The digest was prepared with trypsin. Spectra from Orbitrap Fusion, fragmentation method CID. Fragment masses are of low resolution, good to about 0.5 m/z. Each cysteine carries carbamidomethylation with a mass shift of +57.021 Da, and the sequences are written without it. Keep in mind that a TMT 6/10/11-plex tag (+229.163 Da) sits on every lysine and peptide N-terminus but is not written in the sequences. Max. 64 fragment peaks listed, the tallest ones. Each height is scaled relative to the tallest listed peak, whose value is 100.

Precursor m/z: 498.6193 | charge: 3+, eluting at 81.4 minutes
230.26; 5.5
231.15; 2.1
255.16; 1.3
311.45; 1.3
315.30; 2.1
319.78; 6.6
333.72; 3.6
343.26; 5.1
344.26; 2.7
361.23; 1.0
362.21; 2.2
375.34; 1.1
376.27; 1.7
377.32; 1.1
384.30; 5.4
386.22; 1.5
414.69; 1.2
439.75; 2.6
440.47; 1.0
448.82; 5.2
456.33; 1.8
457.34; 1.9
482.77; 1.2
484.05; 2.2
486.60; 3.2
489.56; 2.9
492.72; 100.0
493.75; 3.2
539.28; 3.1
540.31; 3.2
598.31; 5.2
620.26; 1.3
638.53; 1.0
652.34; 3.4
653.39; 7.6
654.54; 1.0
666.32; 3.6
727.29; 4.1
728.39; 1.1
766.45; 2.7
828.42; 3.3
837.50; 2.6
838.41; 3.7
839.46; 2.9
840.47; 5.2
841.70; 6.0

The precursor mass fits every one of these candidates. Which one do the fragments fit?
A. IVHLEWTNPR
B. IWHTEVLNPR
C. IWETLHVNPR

Pick B, IWHTEVLNPR.

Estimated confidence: very high, 98%
Matched peaks: 315.30: a1 | 333.72: b3²⁺ | 343.26: b1 | 448.82: b5²⁺ | 492.72: precursor-H2O³⁺ | 598.31: y5 | 666.32: b3 | 727.29: y6 | 728.39: y6 iso1 | 828.42: y7